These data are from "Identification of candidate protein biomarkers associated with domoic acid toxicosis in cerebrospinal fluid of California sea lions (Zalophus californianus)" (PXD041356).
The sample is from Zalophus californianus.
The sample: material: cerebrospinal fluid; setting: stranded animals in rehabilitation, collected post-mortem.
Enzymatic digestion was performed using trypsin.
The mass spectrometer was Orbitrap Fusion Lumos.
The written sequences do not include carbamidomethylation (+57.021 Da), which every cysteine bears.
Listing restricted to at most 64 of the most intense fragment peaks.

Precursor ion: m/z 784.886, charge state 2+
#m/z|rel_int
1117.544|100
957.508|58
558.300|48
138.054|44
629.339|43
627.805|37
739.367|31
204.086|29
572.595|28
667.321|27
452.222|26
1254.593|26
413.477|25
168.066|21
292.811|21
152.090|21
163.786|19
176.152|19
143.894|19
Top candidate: SNIHCNTIAPAAGSR (fairly high)
Monoisotopic mass: 1567.7525 Da; Share of listed intensity explained: 53%; Neutral mass: 1567.757 Da
Peak annotations:
y11: 1117.544
y10: 957.508
y6: 558.300
y7: 629.339
y12^2+: 627.805
b4: 452.222
y12: 1254.593